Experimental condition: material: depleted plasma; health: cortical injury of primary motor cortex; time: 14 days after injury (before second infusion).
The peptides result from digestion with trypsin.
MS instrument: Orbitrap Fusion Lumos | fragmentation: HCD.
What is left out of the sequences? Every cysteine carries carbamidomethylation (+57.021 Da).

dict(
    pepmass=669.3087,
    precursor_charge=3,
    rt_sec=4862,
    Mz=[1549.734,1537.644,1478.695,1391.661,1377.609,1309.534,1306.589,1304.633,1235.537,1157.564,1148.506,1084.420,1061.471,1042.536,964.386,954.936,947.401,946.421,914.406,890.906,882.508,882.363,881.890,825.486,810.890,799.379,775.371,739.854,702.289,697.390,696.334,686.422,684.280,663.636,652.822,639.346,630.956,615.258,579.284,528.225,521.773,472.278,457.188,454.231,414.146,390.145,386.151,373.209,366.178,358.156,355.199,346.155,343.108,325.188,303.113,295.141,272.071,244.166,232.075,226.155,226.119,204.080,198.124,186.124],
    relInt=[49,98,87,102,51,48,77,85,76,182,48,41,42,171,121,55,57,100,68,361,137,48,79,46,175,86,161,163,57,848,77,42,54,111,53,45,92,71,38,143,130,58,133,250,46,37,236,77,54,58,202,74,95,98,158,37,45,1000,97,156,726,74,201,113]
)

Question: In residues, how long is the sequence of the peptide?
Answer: 18 amino acid residues.

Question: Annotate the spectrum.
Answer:
186.124  GK internal
198.124  a2
204.080  CA-CO internal
226.119  b2
226.155  y2-H2O
232.075  CA internal
244.166  y2
303.113  CAA internal
325.188  PQV internal
346.155  CGK internal
355.199  y3-H2O
358.156  a3
373.209  y3
386.151  b3
390.145  CAAS internal
454.231  PQVE internal
457.188  b4
472.278  y4
521.773  y9(2+)
528.225  b5
579.284  y10(2+)
615.258  b6
652.822  y11(2+)
663.636  precursor-NH3(3+)
684.280  b7-H2O
696.334  y12(2+)
697.390  y6
702.289  b7
739.854  y13(2+)
775.371  y14(2+)
810.890  y15(2+)
825.486  y7
881.890  b16(2+)
882.508  y8
890.906  y16(2+)
946.421  y17-NH3(2+)
954.936  y17(2+)
964.386  b9
1042.536  y9
1157.564  y10
1304.633  y11
1309.534  b12
1391.661  y12
1478.695  y13
1549.734  y14

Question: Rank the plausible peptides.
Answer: PQCAASSFDCGKPQVEPK
Probability correct: 0.99

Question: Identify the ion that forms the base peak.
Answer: Identity of m/z 244.166: y2 - the last 2 residues (PK), charge 1+.